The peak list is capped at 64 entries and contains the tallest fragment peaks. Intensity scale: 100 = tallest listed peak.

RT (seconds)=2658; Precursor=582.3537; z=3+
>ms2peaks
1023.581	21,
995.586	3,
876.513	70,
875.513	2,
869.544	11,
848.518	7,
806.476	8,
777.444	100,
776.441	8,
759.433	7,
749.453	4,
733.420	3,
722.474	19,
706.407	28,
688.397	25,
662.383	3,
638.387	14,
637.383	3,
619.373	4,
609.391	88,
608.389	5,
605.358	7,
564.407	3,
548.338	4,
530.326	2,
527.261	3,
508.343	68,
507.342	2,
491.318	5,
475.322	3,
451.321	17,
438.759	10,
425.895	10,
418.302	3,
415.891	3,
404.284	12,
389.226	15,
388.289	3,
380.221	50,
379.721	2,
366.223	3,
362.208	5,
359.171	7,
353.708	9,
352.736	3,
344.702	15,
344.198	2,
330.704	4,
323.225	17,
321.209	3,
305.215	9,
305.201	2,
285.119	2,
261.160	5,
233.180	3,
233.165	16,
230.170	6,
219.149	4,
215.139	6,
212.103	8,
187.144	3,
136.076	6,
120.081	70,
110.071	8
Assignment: [TMTpro]-VSGGTAVFITGK[TMTpro]
Estimated probability: 0.99
Molecular formula: C67[13C]14H135N15[15N]4O22
Monoisotopic mass: 1744.0380 Da
Share of listed intensity explained: 71%
Cleavages seen: 11 of 11
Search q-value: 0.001
Source protein: von Willebrand factor A domain-containing protein 5A (Vwa5a, Q99KC8)
Protein positions: 436-447
Taxon: Mus musculus
Neutral mass: 1744.039 Da
Order not shown by the fragments: none
Peaks accounted for:
* 777.444 = b6+
* 609.391 = y3+
* 120.081 = immonium F
* 876.513 = b7+
* 508.343 = y2+
* 706.407 = b5+
* 688.397 = b5-H2O+
* 1023.581 = b8+
* 722.474 = y4+
* 451.321 = y1+
* 233.165 = internal-FI-CO
* 404.284 = b1+
* 869.544 = y5+
* 305.215 = cleaved tag
* 759.433 = b6-H2O+
* 605.358 = b4+
* 848.518 = a7+
* 215.139 = internal-IT
* 362.208 = internal-FIT
* 491.318 = b2+
* 261.160 = internal-FI
* 749.453 = a6+
* 548.338 = b3+
* 662.383 = y11-H2O++
* 995.586 = a8+
* 187.144 = internal-IT-CO
* 352.736 = y4-H2O++
* 344.198 = internal-FIT-H2O
* 305.201 = y3++
* 530.326 = b3-H2O+

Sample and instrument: The sample under study is from Mus musculus. Recorded for this sample: extract: streptavidin-enriched biotinylated proteins; fraction: fraction 1. Digestion protease: trypsin. Dissociation method: HCD.